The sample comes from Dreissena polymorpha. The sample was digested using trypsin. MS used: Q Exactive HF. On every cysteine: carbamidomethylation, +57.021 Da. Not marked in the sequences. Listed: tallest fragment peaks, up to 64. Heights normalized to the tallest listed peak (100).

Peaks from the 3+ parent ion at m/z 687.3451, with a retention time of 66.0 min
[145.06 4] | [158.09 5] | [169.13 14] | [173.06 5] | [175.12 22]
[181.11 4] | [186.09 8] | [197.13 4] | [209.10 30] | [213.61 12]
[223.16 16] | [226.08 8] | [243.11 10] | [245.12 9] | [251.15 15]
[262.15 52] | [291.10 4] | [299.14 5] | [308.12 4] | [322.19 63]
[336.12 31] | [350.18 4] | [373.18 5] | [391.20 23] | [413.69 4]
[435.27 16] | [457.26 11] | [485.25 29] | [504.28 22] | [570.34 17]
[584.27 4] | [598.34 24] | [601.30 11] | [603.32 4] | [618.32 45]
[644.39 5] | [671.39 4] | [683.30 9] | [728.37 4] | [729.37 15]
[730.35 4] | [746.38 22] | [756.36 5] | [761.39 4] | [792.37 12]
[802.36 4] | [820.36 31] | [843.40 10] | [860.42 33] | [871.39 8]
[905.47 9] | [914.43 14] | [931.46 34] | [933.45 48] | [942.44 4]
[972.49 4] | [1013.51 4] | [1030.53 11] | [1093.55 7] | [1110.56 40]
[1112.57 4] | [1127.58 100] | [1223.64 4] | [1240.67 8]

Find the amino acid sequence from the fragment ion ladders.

Precursor neutral mass is 2059.013 Da (m/z 687.3451, charge state 3+).

y series, read from the C-terminus, starting from water plus a proton (19.018):
y1 175.12: +156.10 = R
y2 262.15: +87.03 = S
y3 391.20: +129.05 = E
y4 504.28: +113.08 = L/I
y5 618.32: +114.04 = N
y6 746.38: +128.06 = Q
y7 860.42: +114.04 = N
y8 931.46: +71.04 = A
y9 1030.53: +99.07 = V
y10 1127.58: +97.05 = P
y11 1240.67: +113.09 = L/I
Step from the last y ion to MH+: 819.35 = a gap, left open

Take a proton (1.007) as the start and read the b series from the N-terminus:
b2 173.06: +172.05 = possibly D + G (order not shown)
b3 336.12: +163.06 = Y
b(n) 683.30: +347.18 = a gap, left open
b(n) 820.36: +137.06 = H
b(n) 933.45: +113.09 = L/I

Reading, N- to C-terminus: <172.05>Y<347.18>HLPVANQNLESR (unresolved stretches are given as masses). L is written for L/I.

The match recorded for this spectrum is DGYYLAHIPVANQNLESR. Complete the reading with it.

DG weighs 172.048, for the gap of 172.05.
YLA weighs 347.185, for the gap of 347.18.
Calculated mass 2059.012 Da; observed 2059.013 Da.

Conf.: high
Peak annotations:
145.06	a2
158.09	y1-NH3
169.13	int PV-CO
173.06	b2
175.12	y1
181.11	int AH-CO
186.09	int AN
197.13	int PV
209.10	int AH
223.16	int HI-CO
243.11	int NQ
245.12	y2-NH3
251.15	int HI
262.15	y2
308.12	a3
322.19	int LAH
336.12	b3
373.18	y3-H2O
391.20	y3
435.27	int LAHI
485.25	int YLAH
504.28	y4
601.30	y5-NH3
618.32	y5
683.30	b6
728.37	y6-H2O
746.38	y6
820.36	b7
843.40	y7-NH3
860.42	y7
914.43	y8-NH3
931.46	y8
933.45	b8
1030.53	y9
1110.56	y10-NH3
1127.58	y10
1223.64	y11-NH3
1240.67	y11